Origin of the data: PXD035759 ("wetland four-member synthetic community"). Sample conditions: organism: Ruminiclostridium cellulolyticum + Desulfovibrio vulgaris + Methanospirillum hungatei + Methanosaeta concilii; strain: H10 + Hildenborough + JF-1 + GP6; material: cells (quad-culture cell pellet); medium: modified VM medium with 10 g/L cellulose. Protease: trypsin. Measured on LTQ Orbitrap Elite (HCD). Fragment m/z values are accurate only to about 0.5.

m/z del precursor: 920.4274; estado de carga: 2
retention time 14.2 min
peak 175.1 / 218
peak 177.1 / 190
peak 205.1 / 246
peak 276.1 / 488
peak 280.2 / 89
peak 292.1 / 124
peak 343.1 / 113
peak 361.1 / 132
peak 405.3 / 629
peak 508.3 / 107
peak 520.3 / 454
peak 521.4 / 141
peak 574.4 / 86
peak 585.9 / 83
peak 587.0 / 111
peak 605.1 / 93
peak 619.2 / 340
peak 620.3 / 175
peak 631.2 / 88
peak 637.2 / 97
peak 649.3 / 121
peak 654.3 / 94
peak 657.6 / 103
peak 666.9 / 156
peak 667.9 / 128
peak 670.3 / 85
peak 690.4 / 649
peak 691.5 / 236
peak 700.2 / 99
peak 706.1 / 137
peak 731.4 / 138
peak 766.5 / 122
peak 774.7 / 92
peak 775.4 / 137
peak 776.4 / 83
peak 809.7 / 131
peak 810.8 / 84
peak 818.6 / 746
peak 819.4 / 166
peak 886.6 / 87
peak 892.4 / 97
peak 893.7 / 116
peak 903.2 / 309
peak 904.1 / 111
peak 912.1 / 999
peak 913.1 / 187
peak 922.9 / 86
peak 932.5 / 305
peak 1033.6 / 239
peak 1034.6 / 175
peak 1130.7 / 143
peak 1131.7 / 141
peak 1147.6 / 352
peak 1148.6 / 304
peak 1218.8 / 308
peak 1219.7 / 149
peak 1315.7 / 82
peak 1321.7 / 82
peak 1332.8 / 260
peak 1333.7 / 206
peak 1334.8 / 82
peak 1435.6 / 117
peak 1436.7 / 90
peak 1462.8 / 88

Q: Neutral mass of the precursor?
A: In daltons, 1838.840, from (m/z − 1.00728) × 2.

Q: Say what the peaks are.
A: y1+ 175.1 | a2+ 177.1 | b2+ 205.1 | y2+ 276.1 | b3+ 292.1 | b4-H2O+ 361.1 | y3+ 405.3 | b5+ 508.3 | y4+ 520.3 | y4+ 13C 521.4 | y10++ 574.4 | y5+ 619.2 | y5+ 13C 620.3 | y12++ 666.9 | y6+ 690.4 | y6+ 13C 691.5 | y13++ 731.4 | y7+ or y15++ 818.6 | y8+ 932.5 | y9+ 1033.6 | y9+ 13C 1034.6 | y10+ 1147.6 | y10+ 13C 1148.6 | y11+ 1218.8 | y11+ 13C 1219.7 | y12-NH3+ 1315.7 | y12+ 1332.8 | y12+ 13C 1333.7 | b14+ 1435.6 | b14+ 13C 1436.7

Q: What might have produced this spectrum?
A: GFSSENANTNKAVDETR
Probability correct: 0.99

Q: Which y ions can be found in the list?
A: y1, y2, y3, y4, y5, y6, y8, y9, y10, y11, y12 and y13.

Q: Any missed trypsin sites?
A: Uncut after K11; total 1.